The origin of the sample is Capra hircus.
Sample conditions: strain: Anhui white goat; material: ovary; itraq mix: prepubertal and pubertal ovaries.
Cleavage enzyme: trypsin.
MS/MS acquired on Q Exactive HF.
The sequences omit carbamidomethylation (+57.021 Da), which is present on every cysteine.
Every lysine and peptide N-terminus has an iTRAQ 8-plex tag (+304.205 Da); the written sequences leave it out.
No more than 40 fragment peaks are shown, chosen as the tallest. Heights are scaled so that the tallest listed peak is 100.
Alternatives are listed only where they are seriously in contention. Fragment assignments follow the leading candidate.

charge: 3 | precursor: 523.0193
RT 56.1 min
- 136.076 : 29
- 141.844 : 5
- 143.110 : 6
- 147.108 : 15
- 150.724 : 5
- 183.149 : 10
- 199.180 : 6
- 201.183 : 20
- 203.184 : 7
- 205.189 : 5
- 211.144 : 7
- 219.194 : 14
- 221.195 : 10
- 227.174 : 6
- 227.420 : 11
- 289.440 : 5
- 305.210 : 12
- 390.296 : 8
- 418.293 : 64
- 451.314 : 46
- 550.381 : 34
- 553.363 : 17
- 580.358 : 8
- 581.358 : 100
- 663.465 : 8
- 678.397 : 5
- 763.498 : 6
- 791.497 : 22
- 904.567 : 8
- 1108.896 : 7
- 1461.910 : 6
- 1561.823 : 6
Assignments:
* 451.314 = y1
* 550.381 = y2
* 663.465 = y3
* 418.293 = b1
* 581.358 = b2
* 791.497 = b4
* 904.567 = b5
* 390.296 = a1
* 553.363 = a2
* 763.498 = a4
* 183.149 = PI-CO internal
* 199.180 = IL-CO internal
* 211.144 = PI internal
* 227.174 = IL internal
* 136.076 = Y immonium
* 305.210 = whole tag
Interpretation: LYPILLVK
Match probability: 0.99
Alternative assignments: -
Mods: only the fixed ones; Molecular formula: C63[13C]14H131N15[15N]2O16; Calculated monoisotopic mass: 1566.0370 Da; Precursor mass error: -0.6 ppm; Cleavages seen: 6 of 7; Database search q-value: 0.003; Stretches of unproven order: P3-I4